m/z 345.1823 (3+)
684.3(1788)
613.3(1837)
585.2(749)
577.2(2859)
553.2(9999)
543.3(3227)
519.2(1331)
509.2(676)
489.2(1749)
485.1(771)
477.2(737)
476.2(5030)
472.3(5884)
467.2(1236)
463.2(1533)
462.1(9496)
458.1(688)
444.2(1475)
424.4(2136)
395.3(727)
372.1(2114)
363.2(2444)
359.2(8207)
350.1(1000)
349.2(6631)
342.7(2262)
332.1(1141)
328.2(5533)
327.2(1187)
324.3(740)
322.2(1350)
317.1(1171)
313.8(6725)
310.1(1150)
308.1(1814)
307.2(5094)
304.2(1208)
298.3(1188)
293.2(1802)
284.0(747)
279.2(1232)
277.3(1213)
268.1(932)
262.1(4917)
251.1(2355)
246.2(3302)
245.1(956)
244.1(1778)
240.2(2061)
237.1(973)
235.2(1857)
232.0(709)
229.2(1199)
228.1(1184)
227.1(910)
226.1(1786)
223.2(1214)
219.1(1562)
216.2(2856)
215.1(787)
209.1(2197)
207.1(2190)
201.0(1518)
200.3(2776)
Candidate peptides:
#1 SVYAHLTDK [99%]
Modified residues: none; Elemental formula: C46H72N12O15; Precursor mass error: +1.0 ppm; Backbone bonds with an ion: 7 of 8; Species: Bacillus subtilis; Neutral mass: 1032.525 Da
Marked peaks: 262.1 y2 | 363.2 y3 | 476.2 y4 | 613.3 y5 | 307.2 y5(2+) | 684.3 y6 | 342.7 y6(2+) | 424.4 y7(2+) | 444.2 b8(2+) | 244.1 y2-H2O | 458.1 y4-H2O | 332.1 b3-H2O | 322.2 a3 | 477.2 y4 isotope

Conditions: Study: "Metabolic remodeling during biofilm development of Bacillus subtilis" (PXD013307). The sample material stems from Bacillus subtilis subsp. subtilis NCIB 3610 = ATCC 6051 = DSM 10. The sample: strain: NCIB 3610; material: pellicle biofilm cells; time: 28 h. The digest was prepared with trypsin. Fragmentation was carried out by HCD. Fragment masses are of low resolution, good to about 0.5 m/z.